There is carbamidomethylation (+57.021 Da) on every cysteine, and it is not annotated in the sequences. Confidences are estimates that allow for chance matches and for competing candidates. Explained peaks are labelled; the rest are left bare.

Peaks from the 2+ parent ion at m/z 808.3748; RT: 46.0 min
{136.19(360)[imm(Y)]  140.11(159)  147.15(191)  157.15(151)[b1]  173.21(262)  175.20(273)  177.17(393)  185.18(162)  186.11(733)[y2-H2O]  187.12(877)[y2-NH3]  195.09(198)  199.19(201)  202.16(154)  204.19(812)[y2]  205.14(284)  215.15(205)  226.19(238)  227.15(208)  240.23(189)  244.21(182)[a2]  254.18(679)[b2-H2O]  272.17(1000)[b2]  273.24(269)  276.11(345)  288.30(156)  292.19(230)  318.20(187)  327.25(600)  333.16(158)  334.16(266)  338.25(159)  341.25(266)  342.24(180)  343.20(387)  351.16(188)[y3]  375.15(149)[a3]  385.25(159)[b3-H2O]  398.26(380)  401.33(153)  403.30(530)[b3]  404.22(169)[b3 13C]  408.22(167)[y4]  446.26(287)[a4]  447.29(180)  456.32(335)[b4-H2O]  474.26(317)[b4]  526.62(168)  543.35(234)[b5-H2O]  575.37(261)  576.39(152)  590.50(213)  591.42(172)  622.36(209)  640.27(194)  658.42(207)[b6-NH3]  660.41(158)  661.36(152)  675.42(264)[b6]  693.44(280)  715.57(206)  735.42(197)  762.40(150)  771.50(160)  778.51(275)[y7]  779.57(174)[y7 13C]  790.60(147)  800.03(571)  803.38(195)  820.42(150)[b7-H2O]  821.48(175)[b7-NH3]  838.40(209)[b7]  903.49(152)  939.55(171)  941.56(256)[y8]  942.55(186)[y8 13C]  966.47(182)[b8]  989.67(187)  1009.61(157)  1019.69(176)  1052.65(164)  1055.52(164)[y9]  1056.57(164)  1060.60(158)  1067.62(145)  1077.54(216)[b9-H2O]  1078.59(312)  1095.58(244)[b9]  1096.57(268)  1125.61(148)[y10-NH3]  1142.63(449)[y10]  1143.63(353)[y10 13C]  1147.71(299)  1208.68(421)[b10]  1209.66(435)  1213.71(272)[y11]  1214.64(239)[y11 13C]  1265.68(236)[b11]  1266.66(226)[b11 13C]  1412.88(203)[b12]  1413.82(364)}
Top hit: [Formyl]-KDMASNYKELGFQG (80%); K[Formyl]DMASNYKELGFQG (10%)
Protein match: Myoglobin (MB, P02144) | Position in protein: 141-154 | Taxon: Homo sapiens | Measured neutral mass: 1614.735 Da

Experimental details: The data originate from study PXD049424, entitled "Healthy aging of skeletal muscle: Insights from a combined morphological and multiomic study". Organism: Homo sapiens. Sample conditions: material: skeletal muscle biopsy; clinical group: healthy (no neuromuscular disorder); extract: whole tissue protein lysate, tryptic digest. Proteins were cut into peptides with trypsin. Mass spectrometer Orbitrap Fusion Lumos, fragmentation HCD. Low-resolution MS/MS; allow 0.5 m/z on fragment masses.